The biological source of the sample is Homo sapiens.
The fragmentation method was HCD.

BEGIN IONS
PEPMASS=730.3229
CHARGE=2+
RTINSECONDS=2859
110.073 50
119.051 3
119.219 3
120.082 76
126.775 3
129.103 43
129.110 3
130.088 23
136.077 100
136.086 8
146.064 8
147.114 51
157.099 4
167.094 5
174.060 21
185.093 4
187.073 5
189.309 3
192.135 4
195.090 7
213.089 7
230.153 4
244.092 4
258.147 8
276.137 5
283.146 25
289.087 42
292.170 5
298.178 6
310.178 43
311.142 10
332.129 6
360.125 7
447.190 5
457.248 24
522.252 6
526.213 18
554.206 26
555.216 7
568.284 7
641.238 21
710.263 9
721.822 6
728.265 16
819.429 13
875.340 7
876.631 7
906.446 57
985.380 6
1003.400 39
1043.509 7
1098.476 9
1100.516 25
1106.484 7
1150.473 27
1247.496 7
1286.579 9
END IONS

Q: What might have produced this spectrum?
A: (ac)-MDAGHSSFQFYK
Chance of being right: 0.99

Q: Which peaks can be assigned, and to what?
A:
  147.114 y1
  310.178 y2
  457.248 y3
  906.446 y7
  1043.509 y8
  522.252 y8++
  1100.516 y9
  1286.579 y11
  174.060 b1
  289.087 b2
  360.125 b3
  554.206 b5
  641.238 b6
  728.265 b7
  875.340 b8
  1003.400 b9
  1150.473 b10
  129.103 y1-H2O
  130.088 y1-NH3
  292.170 y2-H2O
  568.284 y4-NH3
  710.263 b7-H2O
  985.380 b9-H2O
  146.064 a1
  332.129 a3
  526.213 a5
  721.822 precursor-NH3++
  167.094 GH-CO internal
  187.073 DA internal
  195.090 GH internal
  276.137 FQ internal
  283.146 FY-CO internal
  311.142 FY internal
  110.073 Imm-H
  120.082 Imm-F
  136.077 Imm-Y

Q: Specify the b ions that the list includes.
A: b1, b2, b3, b5, b6, b7, b8, b9 and b10.

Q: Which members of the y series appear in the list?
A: y1, y2, y3, y7, y8, y9 and y11.

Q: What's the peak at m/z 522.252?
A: The identity of the m/z 522.252 peak is y8++: the last 8 residues (HSSFQFYK), charge 2+.